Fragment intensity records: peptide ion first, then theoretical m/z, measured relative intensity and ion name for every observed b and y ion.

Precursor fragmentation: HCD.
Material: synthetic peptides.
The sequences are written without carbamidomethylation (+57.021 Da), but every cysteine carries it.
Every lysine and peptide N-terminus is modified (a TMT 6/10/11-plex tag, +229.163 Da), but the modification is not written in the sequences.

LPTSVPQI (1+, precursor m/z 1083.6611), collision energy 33
m/z 260.160 (I=40) y2 / m/z 343.254 (I=840) b1 / m/z 357.213 (I=660) y3 / m/z 440.307 (I=40) b2 / m/z 456.282 (I=30) y4 / m/z 541.355 (I=150) b3 / m/z 628.387 (I=1000) b4 / m/z 727.455 (I=970) b5 / m/z 741.414 (I=120) y7 / m/z 824.508 (I=20) b6
m/z 952.567 (I=50) b7

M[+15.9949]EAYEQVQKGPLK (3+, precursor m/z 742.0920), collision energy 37
m/z 376.276 (I=590) y1 / m/z 377.206 (I=60) b1 / m/z 489.360 (I=30) y2 / m/z 500.850 (I=260) y5++ / m/z 506.248 (I=80) b2 / m/z 564.879 (I=280) y6++ / m/z 577.285 (I=90) b3 / m/z 586.413 (I=430) y3 / m/z 614.413 (I=180) y7++ / m/z 643.434 (I=1000) y4
m/z 678.442 (I=160) y8++ / m/z 740.349 (I=80) b4 / m/z 791.421 (I=60) b9++ / m/z 819.932 (I=30) b10++ / m/z 824.495 (I=200) y10++ / m/z 860.014 (I=200) y11++ / m/z 869.391 (I=80) b5 / m/z 924.535 (I=280) y12++ / m/z 997.450 (I=80) b6 / m/z 1000.692 (I=200) y5
m/z 1096.518 (I=30) b7 / m/z 1128.750 (I=120) y6 / m/z 1227.819 (I=50) y7 / m/z 1355.877 (I=30) y8 / m/z 1848.993 (I=60) b12

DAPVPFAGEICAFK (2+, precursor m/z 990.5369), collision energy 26
m/z 345.197 (I=380) b1 / m/z 376.276 (I=210) y1 / m/z 416.234 (I=570) b2 / m/z 513.287 (I=110) b3 / m/z 523.344 (I=120) y2 / m/z 594.381 (I=80) y3 / m/z 612.355 (I=1000) b4 / m/z 684.863 (I=210) y10++ / m/z 709.408 (I=10) b5 / m/z 754.412 (I=140) y4
m/z 782.923 (I=100) y12++ / m/z 818.442 (I=80) y13++ / m/z 856.477 (I=100) b6 / m/z 867.496 (I=100) y5 / m/z 927.514 (I=120) b7 / m/z 984.535 (I=20) b8 / m/z 996.539 (I=20) y6 / m/z 1053.560 (I=140) y7 / m/z 1113.578 (I=70) b9 / m/z 1124.597 (I=90) y8
m/z 1226.662 (I=50) b10 / m/z 1271.666 (I=20) y9 / m/z 1368.718 (I=520) y10 / m/z 1386.693 (I=20) b11 / m/z 1457.730 (I=30) b12 / m/z 1467.787 (I=20) y11 / m/z 1564.839 (I=170) y12 / m/z 1604.798 (I=40) b13 / m/z 1635.877 (I=80) y13

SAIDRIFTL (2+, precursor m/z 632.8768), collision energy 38
m/z 132.102 (I=70) y1 / m/z 233.150 (I=450) y2 / m/z 317.202 (I=330) b1 / m/z 380.218 (I=70) y3 / m/z 386.729 (I=1000) b5++ / m/z 388.239 (I=320) b2 / m/z 443.271 (I=150) b6++ / m/z 501.323 (I=560) b3 / m/z 516.806 (I=370) b7++ / m/z 567.329 (I=370) b8++
m/z 616.350 (I=900) b4 / m/z 649.403 (I=880) y5 / m/z 764.430 (I=90) y6 / m/z 772.451 (I=20) b5 / m/z 877.514 (I=110) y7 / m/z 948.551 (I=220) y8 / m/z 1032.604 (I=30) b7

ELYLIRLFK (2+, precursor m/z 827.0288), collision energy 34
m/z 359.213 (I=470) b1 / m/z 376.276 (I=400) y1 / m/z 472.297 (I=350) b2 / m/z 509.318 (I=80) b6++ / m/z 523.344 (I=260) y2 / m/z 635.360 (I=350) b3 / m/z 636.428 (I=250) y3 / m/z 639.395 (I=190) b8++ / m/z 647.926 (I=1000) y8++ / m/z 748.444 (I=460) b4
m/z 792.529 (I=110) y4 / m/z 861.528 (I=160) b5 / m/z 1017.629 (I=130) b6 / m/z 1018.697 (I=120) y6 / m/z 1181.761 (I=200) y7 / m/z 1294.845 (I=260) y8

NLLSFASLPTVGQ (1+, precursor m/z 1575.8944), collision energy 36
m/z 147.076 (I=40) y1 / m/z 204.098 (I=100) y2 / m/z 303.166 (I=60) y3 / m/z 344.213 (I=720) b1 / m/z 457.297 (I=940) b2 / m/z 501.267 (I=110) y5 / m/z 570.381 (I=990) b3 / m/z 657.413 (I=1000) b4 / m/z 804.482 (I=630) b5 / m/z 875.519 (I=870) b6
m/z 962.551 (I=810) b7 / m/z 1075.635 (I=120) b8

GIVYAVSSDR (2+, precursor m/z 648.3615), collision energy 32
m/z 175.119 (I=1000) y1 / m/z 287.192 (I=240) b1 / m/z 290.146 (I=40) y2 / m/z 377.178 (I=40) y3 / m/z 400.276 (I=400) b2 / m/z 464.210 (I=80) y4 / m/z 499.344 (I=430) b3 / m/z 563.278 (I=60) y5 / m/z 634.315 (I=120) y6 / m/z 662.407 (I=450) b4
m/z 733.445 (I=660) b5 / m/z 797.379 (I=280) y7 / m/z 832.513 (I=340) b6 / m/z 896.447 (I=320) y8 / m/z 919.545 (I=130) b7 / m/z 1006.577 (I=30) b8 / m/z 1009.531 (I=100) y9 / m/z 1121.604 (I=450) b9

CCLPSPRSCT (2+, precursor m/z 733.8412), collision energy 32
m/z 280.096 (I=100) y2 / m/z 390.201 (I=530) b1 / m/z 550.232 (I=500) b2 / m/z 550.781 (I=440) b7++ / m/z 594.297 (I=120) b8++ / m/z 620.282 (I=290) y5 / m/z 663.316 (I=1000) b3 / m/z 674.312 (I=290) b9++ / m/z 804.367 (I=790) y7 / m/z 847.400 (I=680) b5
m/z 917.451 (I=250) y8 / m/z 1077.482 (I=270) y9

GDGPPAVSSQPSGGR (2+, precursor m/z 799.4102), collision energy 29
m/z 175.119 (I=30) y1 / m/z 287.192 (I=30) b1 / m/z 402.219 (I=1000) b2 / m/z 459.240 (I=170) b3 / m/z 473.247 (I=160) y5 / m/z 556.293 (I=70) b4 / m/z 570.294 (I=50) y12++ / m/z 688.337 (I=20) y7 / m/z 724.383 (I=90) b6 / m/z 775.369 (I=110) y8
m/z 823.451 (I=180) b7 / m/z 874.438 (I=70) y9 / m/z 910.483 (I=30) b8 / m/z 997.515 (I=50) b9 / m/z 1042.528 (I=70) y11 / m/z 1125.574 (I=260) b10 / m/z 1139.580 (I=180) y12 / m/z 1196.602 (I=970) y13 / m/z 1311.629 (I=20) y14 / m/z 1423.702 (I=60) b14